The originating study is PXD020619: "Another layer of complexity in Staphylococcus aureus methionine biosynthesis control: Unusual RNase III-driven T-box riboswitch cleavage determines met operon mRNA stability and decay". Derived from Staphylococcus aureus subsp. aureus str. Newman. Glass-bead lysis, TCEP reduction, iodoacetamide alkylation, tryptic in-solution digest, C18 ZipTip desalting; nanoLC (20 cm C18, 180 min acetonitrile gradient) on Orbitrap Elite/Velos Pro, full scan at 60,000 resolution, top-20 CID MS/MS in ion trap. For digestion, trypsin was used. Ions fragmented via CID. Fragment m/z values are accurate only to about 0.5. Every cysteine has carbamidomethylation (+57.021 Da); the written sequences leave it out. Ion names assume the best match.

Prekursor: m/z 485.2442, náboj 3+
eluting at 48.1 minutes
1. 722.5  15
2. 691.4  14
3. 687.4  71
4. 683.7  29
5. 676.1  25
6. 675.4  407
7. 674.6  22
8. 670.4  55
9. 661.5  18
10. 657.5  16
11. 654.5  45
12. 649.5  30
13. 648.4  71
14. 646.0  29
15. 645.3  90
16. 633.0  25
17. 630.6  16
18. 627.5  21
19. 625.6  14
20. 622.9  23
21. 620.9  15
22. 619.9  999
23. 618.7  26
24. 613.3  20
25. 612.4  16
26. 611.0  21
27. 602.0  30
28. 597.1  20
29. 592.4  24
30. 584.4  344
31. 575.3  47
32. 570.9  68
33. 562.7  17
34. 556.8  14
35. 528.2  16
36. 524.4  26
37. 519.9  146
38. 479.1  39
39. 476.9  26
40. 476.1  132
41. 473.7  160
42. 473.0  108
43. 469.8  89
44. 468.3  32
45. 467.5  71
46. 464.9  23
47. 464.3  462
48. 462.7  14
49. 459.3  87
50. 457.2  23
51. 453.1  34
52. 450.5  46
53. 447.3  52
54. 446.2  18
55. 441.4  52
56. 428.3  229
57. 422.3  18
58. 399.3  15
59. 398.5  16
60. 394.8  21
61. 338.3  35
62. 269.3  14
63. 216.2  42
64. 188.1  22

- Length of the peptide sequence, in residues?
  Residues: 13.

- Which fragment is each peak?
  675.4 y(6), 338.3 y(6)²⁺, 394.8 y(7)²⁺ +L, 476.1 y(8)²⁺ +Y, 519.9 y(9)²⁺ +S, 584.4 y(10)²⁺ +E, 619.9 y(11)²⁺ +A, 670.4 y(12)²⁺ +T, 216.2 b(2) +NT, 645.3 b(12)-H2O²⁺, 188.1 a(2)

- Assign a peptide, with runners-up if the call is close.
  NTAESYLGEKVDK [near certain, 99%]

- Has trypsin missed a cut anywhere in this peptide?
  It contains 1, located after K10.

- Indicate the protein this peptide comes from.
  Chaperone protein DnaK (dnaK, A6QHC3), residues 99 to 111.

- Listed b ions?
  b2.

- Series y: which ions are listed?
  y6, y7, y8, y9, y10, y11 and y12.